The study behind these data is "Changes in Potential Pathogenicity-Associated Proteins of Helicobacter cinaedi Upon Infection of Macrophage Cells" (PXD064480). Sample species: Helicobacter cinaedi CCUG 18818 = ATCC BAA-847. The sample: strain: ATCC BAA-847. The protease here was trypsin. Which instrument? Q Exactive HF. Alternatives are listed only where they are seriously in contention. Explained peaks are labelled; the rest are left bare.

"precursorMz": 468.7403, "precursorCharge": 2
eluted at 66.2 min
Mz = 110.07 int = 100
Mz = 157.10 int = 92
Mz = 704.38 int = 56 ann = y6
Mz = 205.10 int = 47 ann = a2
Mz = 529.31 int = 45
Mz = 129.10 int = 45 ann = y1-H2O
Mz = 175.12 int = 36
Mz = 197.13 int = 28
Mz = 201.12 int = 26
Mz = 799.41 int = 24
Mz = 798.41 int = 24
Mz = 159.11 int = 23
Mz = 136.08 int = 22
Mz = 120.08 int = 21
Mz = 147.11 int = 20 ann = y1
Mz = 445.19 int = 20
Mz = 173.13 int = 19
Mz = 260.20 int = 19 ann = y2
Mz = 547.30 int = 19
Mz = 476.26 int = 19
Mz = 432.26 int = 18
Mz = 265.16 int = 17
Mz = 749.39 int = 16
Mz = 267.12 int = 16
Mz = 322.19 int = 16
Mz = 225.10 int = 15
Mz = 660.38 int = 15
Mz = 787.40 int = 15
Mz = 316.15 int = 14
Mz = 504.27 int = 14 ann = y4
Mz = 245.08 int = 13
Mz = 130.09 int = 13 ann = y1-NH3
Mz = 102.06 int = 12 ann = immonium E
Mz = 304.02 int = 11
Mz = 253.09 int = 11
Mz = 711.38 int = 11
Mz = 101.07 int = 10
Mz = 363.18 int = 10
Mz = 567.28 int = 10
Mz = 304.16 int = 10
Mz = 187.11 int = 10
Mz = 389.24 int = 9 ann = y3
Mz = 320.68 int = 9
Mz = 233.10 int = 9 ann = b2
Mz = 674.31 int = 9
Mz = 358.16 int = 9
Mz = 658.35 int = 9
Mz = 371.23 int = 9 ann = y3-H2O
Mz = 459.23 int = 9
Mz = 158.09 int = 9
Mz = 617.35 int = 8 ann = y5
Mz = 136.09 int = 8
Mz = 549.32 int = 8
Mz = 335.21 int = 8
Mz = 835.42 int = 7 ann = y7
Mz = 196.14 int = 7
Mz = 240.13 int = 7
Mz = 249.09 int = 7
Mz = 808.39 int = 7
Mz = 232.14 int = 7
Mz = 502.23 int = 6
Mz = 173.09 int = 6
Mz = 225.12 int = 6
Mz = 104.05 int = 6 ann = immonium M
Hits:
1. TMSLDELK	0.99
Chemical formula: C39H69N9O15S
Intensity explained: 24%
Species: Helicobacter cinaedi
Probable second peptide in the scan: QLDIDHYSLEEPKER (4+), giving y1 at 175.12; y2 at 304.16; y3 at 432.26; y4 at 529.31; y5 at 658.35; y6 at 787.40